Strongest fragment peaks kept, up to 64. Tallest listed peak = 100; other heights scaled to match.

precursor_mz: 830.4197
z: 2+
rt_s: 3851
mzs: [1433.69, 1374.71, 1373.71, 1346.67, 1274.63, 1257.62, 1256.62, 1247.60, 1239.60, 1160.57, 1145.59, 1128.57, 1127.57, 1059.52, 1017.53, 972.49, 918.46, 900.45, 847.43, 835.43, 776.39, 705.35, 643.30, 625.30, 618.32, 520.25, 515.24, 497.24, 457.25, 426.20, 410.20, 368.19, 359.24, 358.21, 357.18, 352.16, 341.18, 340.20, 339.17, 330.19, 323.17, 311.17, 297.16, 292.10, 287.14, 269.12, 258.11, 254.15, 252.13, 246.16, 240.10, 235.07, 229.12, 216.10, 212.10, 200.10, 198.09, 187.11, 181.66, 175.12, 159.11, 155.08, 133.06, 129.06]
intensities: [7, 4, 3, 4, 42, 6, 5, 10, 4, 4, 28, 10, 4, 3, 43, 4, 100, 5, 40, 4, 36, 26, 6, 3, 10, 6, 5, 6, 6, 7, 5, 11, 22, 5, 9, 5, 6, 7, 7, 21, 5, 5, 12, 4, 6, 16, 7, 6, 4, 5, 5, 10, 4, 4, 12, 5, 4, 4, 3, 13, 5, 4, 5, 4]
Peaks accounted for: 918.46 = y10+; 1017.53 = y11+; 1274.63 = y13+; 847.43 = y9+; 776.39 = y8+; 1145.59 = y12+; 705.35 = y7+; 359.24 = y3+; 269.12 = b4-H2O+; 175.12 = y1+; 368.19 = b5-H2O+; 1128.57 = y12-NH3+; 618.32 = y6+; 357.18 = int(VEQ); 339.17 = int(VEQ-H2O); 258.11 = int(EQ); 1257.62 = y13-H2O+ 13C; 497.24 = b6-H2O+; 287.14 = b4+; 643.30 = b7+; 515.24 = b6+; 200.10 = b3+; 159.11 = int(SV-CO); 900.45 = y10-H2O+; 240.10 = int(EQ-H2O); 246.16 = y2+; 1256.62 = y13-H2O+; 198.09 = int(GAS-H2O); 187.11 = int(SV); 229.12 = int(VE); 1127.57 = y12-H2O+; 216.10 = int(GAS); 129.06 = b2+; 1374.71 = y14+ 13C; 625.30 = b7-H2O+; 1373.71 = y14+
Rank 1: AGASVEQVAAASGSDIAR
Reliability: 99%
Modified residues: none; Chemical formula: C67H114N22O27; Calculated monoisotopic mass: 1658.8224 Da; Mass error: +1.5 ppm; Share of listed intensity explained: 74%; Cleavages seen: 14 of 17; From protein: Uncharacterized protein Rv0883c (Rv0883c, P9WKQ7); Observed mass: 1658.825 Da

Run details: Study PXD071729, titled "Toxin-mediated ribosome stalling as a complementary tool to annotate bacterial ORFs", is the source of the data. The biological source of the sample is Mycobacterium tuberculosis H37Rv. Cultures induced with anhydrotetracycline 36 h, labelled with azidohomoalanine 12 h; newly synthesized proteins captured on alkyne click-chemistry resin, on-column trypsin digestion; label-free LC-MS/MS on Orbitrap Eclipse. Proteolysis: trypsin. Run on Orbitrap Eclipse.